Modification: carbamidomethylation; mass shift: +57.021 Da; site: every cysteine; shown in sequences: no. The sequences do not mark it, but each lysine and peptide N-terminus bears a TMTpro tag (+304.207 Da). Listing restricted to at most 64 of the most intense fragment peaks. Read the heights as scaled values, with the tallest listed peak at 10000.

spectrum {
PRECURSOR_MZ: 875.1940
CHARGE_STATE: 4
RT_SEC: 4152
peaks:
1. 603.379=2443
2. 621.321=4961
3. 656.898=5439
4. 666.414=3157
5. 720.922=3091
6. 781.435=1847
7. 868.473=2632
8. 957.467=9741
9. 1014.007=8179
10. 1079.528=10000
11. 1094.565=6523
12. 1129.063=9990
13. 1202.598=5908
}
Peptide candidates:
1) AQVYNKQDY[+79.9663]DLMVFPESDSQK, probability 80%
2) AQVY[+79.9663]NKQDYDLMVFPESDSQK, probability 20%
The doubt is over which residue is modified.
Protein match: Phosphatidylinositol 4-phosphate 3-kinase C2 domain-containing subunit alpha (PIK3C2A, O00443); Location: 65-85
Labelled peaks (top candidate): 666.414 is y(3), 781.435 is y(4), 868.473 is y(5), 1094.565 is y(7), 621.321 is y(8)^2, 603.379 is b(3), 656.898 is b(6)^2, 720.922 is b(7)^2, 957.467 is b(10)^2, 1014.007 is b(11)^2, 1079.528 is b(12)^2, 1129.063 is b(13)^2, 1202.598 is b(14)^2

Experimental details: The sample under study is from Homo sapiens. Urea lysis, trypsin digestion, phosphotyrosine immunoprecipitation or global IMAC enrichment after high-pH RP fractionation (12 fractions), TMTpro 16-plex labelling, nanoLC-MS/MS on Q Exactive HF-X with top-20 DDA. Experimental condition: strain: Cuto28 (ROS1 fusion lung adenocarcinoma cell line); material: cells. The proteins had been digested by trypsin.